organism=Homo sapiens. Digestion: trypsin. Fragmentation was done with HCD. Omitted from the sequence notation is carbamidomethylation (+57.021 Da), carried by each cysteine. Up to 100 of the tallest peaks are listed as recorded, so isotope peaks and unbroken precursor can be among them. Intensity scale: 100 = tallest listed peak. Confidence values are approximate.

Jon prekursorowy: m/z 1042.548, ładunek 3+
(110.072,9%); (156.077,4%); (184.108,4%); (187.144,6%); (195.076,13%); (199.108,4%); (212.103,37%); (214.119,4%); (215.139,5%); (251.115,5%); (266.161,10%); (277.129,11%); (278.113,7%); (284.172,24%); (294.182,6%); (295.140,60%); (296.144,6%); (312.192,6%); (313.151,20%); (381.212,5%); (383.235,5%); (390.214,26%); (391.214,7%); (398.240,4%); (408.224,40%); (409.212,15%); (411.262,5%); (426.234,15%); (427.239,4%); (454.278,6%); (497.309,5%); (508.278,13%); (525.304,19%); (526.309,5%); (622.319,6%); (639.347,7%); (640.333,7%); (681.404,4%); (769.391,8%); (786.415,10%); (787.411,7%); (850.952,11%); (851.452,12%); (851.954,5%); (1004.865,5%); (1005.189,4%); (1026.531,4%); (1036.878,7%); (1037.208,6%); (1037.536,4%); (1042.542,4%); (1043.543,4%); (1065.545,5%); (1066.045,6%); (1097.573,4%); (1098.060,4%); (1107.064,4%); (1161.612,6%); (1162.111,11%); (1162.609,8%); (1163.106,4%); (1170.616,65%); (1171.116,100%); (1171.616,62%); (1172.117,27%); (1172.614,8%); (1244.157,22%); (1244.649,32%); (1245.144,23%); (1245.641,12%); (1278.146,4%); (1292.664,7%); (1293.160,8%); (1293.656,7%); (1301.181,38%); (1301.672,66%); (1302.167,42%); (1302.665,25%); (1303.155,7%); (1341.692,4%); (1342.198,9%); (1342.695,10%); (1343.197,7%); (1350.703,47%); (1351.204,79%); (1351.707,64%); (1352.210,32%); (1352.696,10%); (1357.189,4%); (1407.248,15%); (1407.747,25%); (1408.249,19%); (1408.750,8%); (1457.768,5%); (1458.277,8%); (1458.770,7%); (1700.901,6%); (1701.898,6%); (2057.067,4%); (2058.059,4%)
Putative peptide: NPTIVNFPITNVDLREYLSEEVQAVHK
How sure: confident
Alternatives: none in contention
Modifications: none | Elemental formula: C140H221N37O44 | Bond coverage: 12 of 26 | Observed mass: 3124.622 Da
Fragment assignments: 110.072: imm. H, 184.108: a2, 187.144: int(TI-CO), 195.076: b2-NH3, 199.108: int(PT), 212.103: b2, 214.119: int(VN), 215.139: int(TI), 266.161: y2-H2O, 284.172: y2, 294.182: int(PTI-H2O), 295.140: b3-H2O, 296.144: b3-H2O M+1, 312.192: int(PTI), 313.151: b3, 398.240: a4, 408.224: b4-H2O, 409.212: b4-NH3, 411.262: int(PTIV), 426.234: b4, 427.239: b4 M+1, 454.278: y4, 497.309: a5, 508.278: b5-NH3, 525.304: b5, 526.309: b5 M+1, 622.319: b6-NH3, 639.347: b6, 640.333: int(PITNVD), 681.404: y6, 769.391: b7-NH3, 786.415: b7, 787.411: b7 M+1, 850.952: y14++, 851.452: y14++ M+1, 851.954: y14++ M+2, 1026.531: y9, 1036.878: p-NH3+++, 1037.208: p-NH3+++ M+1, 1037.536: p-NH3+++ M+2, 1042.542: p+++, 1065.545: y18++, 1066.045: y18++ M+1, 1161.612: y20-H2O++, 1162.111: y20-NH3++, 1162.609: y20-NH3++ M+1, 1163.106: y20-NH3++ M+2, 1170.616: y20++, 1171.116: y20++ M+1, 1171.616: y20++ M+2, 1172.117: y20++ M+3, 1244.157: y21++, 1244.649: y21++ M+1, 1245.144: y21++ M+2, 1245.641: y21++ M+3, 1292.664: y22-NH3++, 1293.160: y22-NH3++ M+1, 1293.656: y22-NH3++ M+2, 1301.181: y22++, 1301.672: y22++ M+1, 1302.167: y22++ M+2, 1302.665: y22++ M+3, 1341.692: y23-H2O++, 1342.198: y23-NH3++, 1342.695: y23-NH3++ M+1, 1343.197: y23-NH3++ M+2, 1350.703: y23++, 1351.204: y23++ M+1, 1351.707: y23++ M+2, 1352.210: y23++ M+3, 1407.248: y24++, 1407.747: y24++ M+1, 1408.249: y24++ M+2, 1408.750: y24++ M+3, 1457.768: y25++, 1458.277: y25++ M+1, 1458.770: y25++ M+2, 1700.901: y14, 1701.898: y14 M+1